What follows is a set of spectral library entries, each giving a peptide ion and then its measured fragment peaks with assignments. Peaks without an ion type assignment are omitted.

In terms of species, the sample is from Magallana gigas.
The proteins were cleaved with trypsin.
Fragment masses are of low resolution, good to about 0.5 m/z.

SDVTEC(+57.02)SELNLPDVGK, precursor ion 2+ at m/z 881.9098
514.21	82	b5-H2O
515.29	999	y5
516.25	271	y5 iso1
628.41	263	y6
731.62	126	y13²⁺
742.44	277	y7
743.50	145	y7 iso1
855.63	422	y8
872.74	124	p-H2O²⁺
908.10	77	b8
984.51	83	y9
1003.32	91	b9-H2O
1071.48	131	y10
1072.51	99	y10 iso1
1135.45	148	b10
1136.57	97	b10 iso1
1230.42	104	b11-H2O
1231.53	363	y11
1232.56	249	y11 iso1
1248.50	734	b11
1249.49	418	b11 iso1
1559.74	227	b14
P(correct): 0.99

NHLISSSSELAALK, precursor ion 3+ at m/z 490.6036
260.22	27	y2
331.31	32	y3
366.38	41	y7²⁺
402.31	49	y4
409.85	29	y8²⁺
478.69	999	b9²⁺
515.32	55	y5
516.34	11	y5 iso1
534.85	67	b10²⁺
570.41	52	b11²⁺
605.97	51	b12²⁺
644.42	49	y6
645.46	12	y6 iso1
662.47	70	b13²⁺
731.44	34	y7
739.38	11	b7
P(correct): 0.99

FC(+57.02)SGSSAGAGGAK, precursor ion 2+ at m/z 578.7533
280.26	32	a2
308.25	314	b2
332.35	44	y4
395.28	54	b3
416.44	311	y11-H2O²⁺
460.33	92	y6
505.39	152	y12²⁺
521.19	21	b5-H2O
531.31	77	y7
569.81	692	p-H2O²⁺
618.37	104	y8
619.35	31	y8 iso1
697.29	19	b7
705.40	73	y9
706.40	23	y9 iso1
762.41	216	y10
763.42	65	y10 iso1
831.43	69	y11-H2O
849.44	999	y11
850.36	357	y11 iso1
P(correct): 0.99

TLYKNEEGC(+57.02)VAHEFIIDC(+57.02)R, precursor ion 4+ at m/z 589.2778
187.23	51	a2
215.20	39	b2
335.37	46	y2
450.14	29	y3
548.38	43	b9²⁺
563.40	59	y4
564.23	21	y4 iso1
581.07	76	y9²⁺
714.36	999	y17³⁺
739.19	99	y12²⁺
803.45	23	y13²⁺
840.17	64	b14²⁺
896.70	158	b15²⁺
P(correct): 0.99

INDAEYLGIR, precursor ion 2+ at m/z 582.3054
228.20	85	b2
343.21	105	b3
345.30	223	y3
414.20	84	b4
458.28	176	y4
543.16	138	b5
573.00	999	p-H2O²⁺
621.29	354	y5
706.32	84	b6
733.42	86	y6-NH3
750.32	486	y6
802.39	72	b7-NH3
819.29	102	b7
821.42	179	y7
936.42	517	y8
937.46	88	y8 iso1
989.43	95	b9
1050.47	114	y9
P(correct): 0.99